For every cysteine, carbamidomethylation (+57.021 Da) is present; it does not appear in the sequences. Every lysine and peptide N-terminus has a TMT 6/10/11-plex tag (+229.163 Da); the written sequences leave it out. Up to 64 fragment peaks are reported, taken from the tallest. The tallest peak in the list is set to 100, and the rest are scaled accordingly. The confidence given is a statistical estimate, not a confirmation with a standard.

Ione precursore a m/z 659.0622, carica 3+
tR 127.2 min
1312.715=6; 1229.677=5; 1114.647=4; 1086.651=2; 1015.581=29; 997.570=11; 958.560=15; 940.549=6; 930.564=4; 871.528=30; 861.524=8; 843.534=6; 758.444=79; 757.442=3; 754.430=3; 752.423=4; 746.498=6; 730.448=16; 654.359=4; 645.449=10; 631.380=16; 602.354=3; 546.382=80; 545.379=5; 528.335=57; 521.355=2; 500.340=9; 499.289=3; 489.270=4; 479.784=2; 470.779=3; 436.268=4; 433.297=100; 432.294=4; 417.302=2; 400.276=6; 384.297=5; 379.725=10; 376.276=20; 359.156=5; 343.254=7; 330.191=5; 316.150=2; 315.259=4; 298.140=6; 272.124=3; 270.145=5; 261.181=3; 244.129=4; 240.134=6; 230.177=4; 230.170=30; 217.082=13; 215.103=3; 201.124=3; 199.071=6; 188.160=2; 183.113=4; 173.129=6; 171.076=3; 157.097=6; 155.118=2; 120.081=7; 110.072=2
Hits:
#1 LGQMVLSGVDTVLGK, probability 0.99
Calculated monoisotopic mass: 1974.1589 Da; Error: +3.0 ppm; Share of listed intensity explained: 84%; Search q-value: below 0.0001; Protein's organism: Homo sapiens; Neutral mass: 1974.165 Da
Peaks accounted for: 157.10 -> int. GV; 173.13 -> int. LS-CO; 183.11 -> int. LS-H2O; 199.07 -> int. DT-H2O; 201.12 -> int. LS; 215.10 -> int. VD; 217.08 -> int. DT; 230.17 -> cleaved tag; 244.13 -> int. SGV; 272.12 -> int. GVD; 298.14 -> int. VDT-H2O; 315.26 -> a1; 316.15 -> int. VDT; 343.25 -> b1; 359.16 -> int. SGVD; 376.28 -> y1; 400.28 -> b2; 433.30 -> y2; 500.34 -> a3; 528.34 -> b3; 546.38 -> y3; 645.45 -> y4; 730.45 -> a5; 746.50 -> y5; 758.44 -> b5; 843.53 -> a6; 861.52 -> y6; 871.53 -> b6; 930.56 -> a7; 940.55 -> b7-H2O; 958.56 -> b7; 997.57 -> b8-H2O; 1015.58 -> b8; 1086.65 -> a9; 1114.65 -> b9; 1229.68 -> b10; 1312.72 -> b11-H2O

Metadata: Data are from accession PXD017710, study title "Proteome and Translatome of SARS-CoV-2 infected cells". The sample derives from Homo sapiens. Experimental condition: run type: fraction series; material: cells; fraction: 7. Proteolysis was carried out with trypsin. Instrument: Q Exactive HF, HCD.